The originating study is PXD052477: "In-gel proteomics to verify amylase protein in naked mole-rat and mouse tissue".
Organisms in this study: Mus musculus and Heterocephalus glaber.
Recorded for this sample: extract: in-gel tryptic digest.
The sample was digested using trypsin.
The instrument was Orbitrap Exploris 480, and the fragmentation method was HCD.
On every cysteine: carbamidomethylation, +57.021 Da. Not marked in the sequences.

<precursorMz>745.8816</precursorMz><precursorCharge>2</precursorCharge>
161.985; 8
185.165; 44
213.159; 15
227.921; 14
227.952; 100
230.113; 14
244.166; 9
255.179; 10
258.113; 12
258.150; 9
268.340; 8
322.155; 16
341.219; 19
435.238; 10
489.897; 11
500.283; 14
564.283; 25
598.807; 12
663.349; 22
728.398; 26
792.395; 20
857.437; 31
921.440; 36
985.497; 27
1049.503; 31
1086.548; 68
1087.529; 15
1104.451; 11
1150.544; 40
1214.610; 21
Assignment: VLQTQEEVEIM[+15.9949]R
Reliability: 99%
Mods: oxidation on M11 | Chemical formula: C62H107N17O23S | Theoretical neutral mass: 1489.7446 Da | Mass error: +2.7 ppm | Explained intensity: 67% | Bond coverage: 9 of 11 | Residues the ladder does not order: V1-L2, M11-R12
Peak identities: 322.155 = y2; 435.238 = y3; 564.283 = y4; 663.349 = y5; 792.395 = y6; 921.440 = y7; 1049.503 = y8; 1150.544 = y9; 213.159 = b2; 341.219 = b3; 500.283 = y4-CH4SO; 728.398 = y6-CH4SO; 857.437 = y7-CH4SO; 985.497 = y8-CH4SO; 1086.548 = y9-CH4SO; 1214.610 = y10-CH4SO; 185.165 = a2